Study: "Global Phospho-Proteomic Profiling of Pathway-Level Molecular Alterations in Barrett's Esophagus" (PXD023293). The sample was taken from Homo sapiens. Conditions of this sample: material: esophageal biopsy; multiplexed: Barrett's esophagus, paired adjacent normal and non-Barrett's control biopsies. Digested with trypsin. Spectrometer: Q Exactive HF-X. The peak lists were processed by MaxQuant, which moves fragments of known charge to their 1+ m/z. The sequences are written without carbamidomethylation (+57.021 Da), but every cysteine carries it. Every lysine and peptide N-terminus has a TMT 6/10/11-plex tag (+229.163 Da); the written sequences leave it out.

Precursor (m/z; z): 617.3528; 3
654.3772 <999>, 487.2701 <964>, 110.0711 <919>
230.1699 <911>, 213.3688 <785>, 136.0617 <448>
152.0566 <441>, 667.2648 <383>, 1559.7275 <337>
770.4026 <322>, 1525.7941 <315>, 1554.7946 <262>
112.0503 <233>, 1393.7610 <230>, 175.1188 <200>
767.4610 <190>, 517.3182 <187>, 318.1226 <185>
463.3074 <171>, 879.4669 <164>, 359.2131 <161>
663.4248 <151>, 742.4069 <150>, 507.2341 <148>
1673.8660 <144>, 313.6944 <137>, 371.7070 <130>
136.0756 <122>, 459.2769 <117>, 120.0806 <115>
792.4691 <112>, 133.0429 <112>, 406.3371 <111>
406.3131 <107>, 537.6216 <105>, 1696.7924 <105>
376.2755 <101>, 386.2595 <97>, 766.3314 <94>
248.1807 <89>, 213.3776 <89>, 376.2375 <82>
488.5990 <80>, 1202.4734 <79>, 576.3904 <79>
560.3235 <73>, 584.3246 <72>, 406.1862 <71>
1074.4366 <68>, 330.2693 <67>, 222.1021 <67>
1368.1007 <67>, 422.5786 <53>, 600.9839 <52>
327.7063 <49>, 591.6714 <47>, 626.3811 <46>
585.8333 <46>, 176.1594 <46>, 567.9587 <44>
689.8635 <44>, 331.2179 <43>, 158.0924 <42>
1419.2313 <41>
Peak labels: {"y1": 376.2755, "y2": 463.3074, "y3": 576.3904, "y4": 663.4248, "y5": 792.4691, "b1": 331.2179, "b3": 517.3182, "b4": 654.3772, "b5": 767.4610, "a4": 626.3811, "Imm-H": 110.0711, "Imm-Y": 136.0756, "intact tag": 230.1699}
Matches:
#1 TVSHLYQESISK	99%
PTMs: only the fixed ones
Chemical formula: C77[13C]8H138N18[15N]2O25
Theoretical neutral mass: 1849.0351 Da
Precursor mass error: +0.8 ppm
Matched intensity: 32%
Cleavages seen: 9 of 11
Protein match: Protein TANC1 (TANC1, Q9C0D5)
Position in protein: 1822-1833
Precursor neutral mass: 1849.037 Da
Residues whose order the peaks leave open: V2-S3, Y6-Q7